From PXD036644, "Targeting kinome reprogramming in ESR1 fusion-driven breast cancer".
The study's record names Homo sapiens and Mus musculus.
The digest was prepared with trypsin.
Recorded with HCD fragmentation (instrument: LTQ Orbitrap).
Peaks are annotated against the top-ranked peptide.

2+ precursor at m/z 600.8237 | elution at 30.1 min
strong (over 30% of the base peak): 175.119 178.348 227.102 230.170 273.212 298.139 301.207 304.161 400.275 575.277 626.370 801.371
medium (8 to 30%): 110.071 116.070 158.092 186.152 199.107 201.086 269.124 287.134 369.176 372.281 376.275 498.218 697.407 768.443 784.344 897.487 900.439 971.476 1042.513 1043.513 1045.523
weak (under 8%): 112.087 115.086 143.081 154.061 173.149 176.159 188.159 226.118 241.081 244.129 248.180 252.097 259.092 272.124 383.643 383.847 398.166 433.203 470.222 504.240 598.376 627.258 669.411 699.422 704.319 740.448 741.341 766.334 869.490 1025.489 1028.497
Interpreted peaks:
- b(1), 301.21
- tag ion, 230.17
- y(1), 175.12
- b(2), 400.28
- y(2), 304.16
- y(7), 801.37
- b(4), 626.37
- a(1), 273.21
- internal-PEA, 298.14
- y(5), 575.28
- internal-PE, 227.10
- b(5), 697.41
- a(2), 372.28
- y(1)-NH3, 158.09
- b(6), 768.44
- internal-PEAA, 369.18
- y(8), 900.44
- internal-PEAAE, 498.22
- y(2)-NH3, 287.13
- y(7)-NH3, 784.34
- b(7), 897.49
- internal-PE-CO, 199.11
- internal-EA, 201.09
- a(4), 598.38
- internal-AA-CO, 115.09
- immonium R-NH3, 112.09
- a(5), 669.41
- y(6), 704.32
- y(4), 504.24
- internal-EAA, 272.12
- internal-PEAAEE, 627.26
- internal-AA, 143.08
- internal-EE-H2O, 241.08
- internal-EE, 259.09
- a(7), 869.49
- y(3), 433.20
- a(6), 740.45
Suggested sequence: [TMT6plex]-AVPEAAEER
Reliability: 0.99
Monoisotopic mass: 1199.6349 Da | Precursor error: -1.7 ppm | Backbone bonds with an ion: 8 of 8